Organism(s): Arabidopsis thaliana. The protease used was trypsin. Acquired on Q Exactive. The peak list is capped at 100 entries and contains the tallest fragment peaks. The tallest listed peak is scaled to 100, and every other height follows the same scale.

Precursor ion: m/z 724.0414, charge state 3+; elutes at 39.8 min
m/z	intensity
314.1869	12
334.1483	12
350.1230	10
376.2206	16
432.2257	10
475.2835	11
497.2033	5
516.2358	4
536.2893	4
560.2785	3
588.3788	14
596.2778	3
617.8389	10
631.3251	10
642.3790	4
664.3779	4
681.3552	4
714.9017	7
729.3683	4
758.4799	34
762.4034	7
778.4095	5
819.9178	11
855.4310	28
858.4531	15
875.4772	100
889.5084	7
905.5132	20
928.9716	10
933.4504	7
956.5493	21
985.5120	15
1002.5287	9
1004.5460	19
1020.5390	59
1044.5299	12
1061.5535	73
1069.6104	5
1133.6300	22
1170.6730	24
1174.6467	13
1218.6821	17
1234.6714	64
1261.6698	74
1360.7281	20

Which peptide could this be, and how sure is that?
AELFADYVSIWPNKFQNK (0.99)

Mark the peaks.
497.2033 = int FADY; 664.3779 = y5; 729.3683 = int PNKFQN; 762.4034 = y12²⁺; 819.9178 = y13²⁺; 855.4310 = y14²⁺; 858.4531 = y7-NH3; 875.4772 = y7; 928.9716 = y15²⁺; 985.5120 = y16²⁺; 1044.5299 = y8-NH3; 1061.5535 = y8; 1174.6467 = y9; 1261.6698 = y10; 1360.7281 = y11
Likely co-fragmented peptide: VITLDM(+15.99)GLLVAGTK, 2+, precursor 723.92. Ions: 376.2206 = y4; 758.4799 = y8; 905.5132 = y9; 1020.5390 = y10; 1133.6300 = y11; 1234.6714 = y12